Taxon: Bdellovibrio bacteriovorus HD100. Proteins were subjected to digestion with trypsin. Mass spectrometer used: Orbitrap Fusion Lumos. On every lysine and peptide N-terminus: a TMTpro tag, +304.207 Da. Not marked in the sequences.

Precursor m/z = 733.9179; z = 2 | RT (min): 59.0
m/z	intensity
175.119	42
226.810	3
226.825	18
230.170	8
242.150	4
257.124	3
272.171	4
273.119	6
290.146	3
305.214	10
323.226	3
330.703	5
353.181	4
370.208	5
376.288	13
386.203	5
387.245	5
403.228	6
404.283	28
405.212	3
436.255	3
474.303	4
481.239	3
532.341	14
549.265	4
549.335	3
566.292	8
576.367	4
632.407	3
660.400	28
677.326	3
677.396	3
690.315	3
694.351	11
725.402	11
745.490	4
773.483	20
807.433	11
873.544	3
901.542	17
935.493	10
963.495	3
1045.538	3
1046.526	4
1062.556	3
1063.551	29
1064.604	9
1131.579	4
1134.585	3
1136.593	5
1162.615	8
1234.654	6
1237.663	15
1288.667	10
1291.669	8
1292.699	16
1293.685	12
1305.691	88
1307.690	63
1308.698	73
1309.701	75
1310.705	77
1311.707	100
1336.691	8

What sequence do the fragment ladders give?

The 2+ precursor at m/z 733.9179 corresponds to a neutral mass of 1465.821 Da.

y fragments, read from the C-terminus, starting with one water and one proton (19.018):
y1 175.119: +156.101 = R
y2 290.146: +115.027 = D
y3 403.228: +113.082 = L/I
y4 566.292: +163.064 = Y
y5 694.351: +128.059 = Q
y6 807.433: +113.082 = L/I
y7 935.493: +128.060 = Q
y8 1063.551: +128.058 = Q
Step from the final y ion to the whole peptide (MH+): 403.28 = V with the terminal +304.21

The b-ion series, read from the N-terminus, with a start of 1.007 (one proton):
b1 404.283: +403.276 = V with the terminal +304.21
b2 532.341: +128.058 = Q
b3 660.400: +128.059 = Q
b4 773.483: +113.083 = L/I
b5 901.542: +128.059 = Q
b6 1064.604: +163.062 = Y
How far from the last b ion to MH+ minus water? 384.21 = a gap, left open

The peptide matched here is VQQIQYLDR; its mass is calculated as 1465.821 Da. Note that the steps do not separate L from I.

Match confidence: secure
Peak annotations:
175.119 → y1
290.146 → y2
403.228 → y3
566.292 → y4
694.351 → y5
807.433 → y6
935.493 → y7
1063.551 → y8
404.283 → b1
532.341 → b2
660.400 → b3
773.483 → b4
901.542 → b5
1064.604 → b6
273.119 → y2-NH3
386.203 → y3-NH3
549.265 → y4-NH3
677.326 → y5-NH3
1045.538 → y8-H2O
1046.526 → y8-NH3
376.288 → a1
632.407 → a3
745.490 → a4
873.544 → a5
725.402 → parent-NH3++
370.208 → int(QQI)
405.212 → int(IQY)
305.214 → tag ion